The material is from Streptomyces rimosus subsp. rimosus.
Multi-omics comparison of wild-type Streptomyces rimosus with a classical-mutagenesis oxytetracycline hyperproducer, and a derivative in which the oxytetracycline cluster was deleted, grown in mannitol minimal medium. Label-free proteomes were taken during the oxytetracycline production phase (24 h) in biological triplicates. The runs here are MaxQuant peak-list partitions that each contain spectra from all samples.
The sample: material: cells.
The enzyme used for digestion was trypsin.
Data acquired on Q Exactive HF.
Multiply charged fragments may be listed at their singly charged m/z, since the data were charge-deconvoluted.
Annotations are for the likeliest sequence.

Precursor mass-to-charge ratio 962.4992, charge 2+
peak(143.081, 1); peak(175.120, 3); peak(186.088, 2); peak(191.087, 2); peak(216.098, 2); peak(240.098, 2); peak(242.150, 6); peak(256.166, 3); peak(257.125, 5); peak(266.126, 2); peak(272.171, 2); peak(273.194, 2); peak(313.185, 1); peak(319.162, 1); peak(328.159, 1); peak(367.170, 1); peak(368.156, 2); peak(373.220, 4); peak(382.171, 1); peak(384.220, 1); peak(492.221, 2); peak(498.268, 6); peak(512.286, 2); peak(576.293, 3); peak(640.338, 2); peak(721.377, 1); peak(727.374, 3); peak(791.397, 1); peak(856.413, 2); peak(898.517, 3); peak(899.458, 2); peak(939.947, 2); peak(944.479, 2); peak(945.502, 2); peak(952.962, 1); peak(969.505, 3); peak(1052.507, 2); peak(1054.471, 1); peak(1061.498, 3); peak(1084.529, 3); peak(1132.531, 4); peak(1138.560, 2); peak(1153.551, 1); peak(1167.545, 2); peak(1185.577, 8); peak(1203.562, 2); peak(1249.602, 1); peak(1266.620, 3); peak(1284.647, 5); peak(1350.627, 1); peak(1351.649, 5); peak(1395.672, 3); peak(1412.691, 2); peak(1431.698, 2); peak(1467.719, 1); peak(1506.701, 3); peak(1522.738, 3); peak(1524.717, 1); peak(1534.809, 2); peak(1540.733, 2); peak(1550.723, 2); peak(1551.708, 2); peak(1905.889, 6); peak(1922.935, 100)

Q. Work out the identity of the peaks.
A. 1185.577 is y10 | 498.268 is y4 | 1284.647 is y11 | 1395.672 is y12-17 | 727.374 is y6 | 256.166 is b3 | 1084.529 is y9 | 1266.620 is y11-18 | 1522.738 is y13-18 | 969.505 is y8 | 512.286 is b5 | 1167.545 is y10-18 | 1412.691 is y12 | 1540.733 is y13 | 856.413 is y7 | 640.338 is b6 | 384.220 is b4 | 143.081 is b2 | 313.185 is ALQ internal

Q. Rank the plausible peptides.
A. AALQQQVTDLETQHQTL
Confidence: 90%

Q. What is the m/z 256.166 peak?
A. What appears at m/z 256.166 is b3, namely the first 3 residues (AAL), charge 1+.

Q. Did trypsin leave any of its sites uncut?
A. None were missed.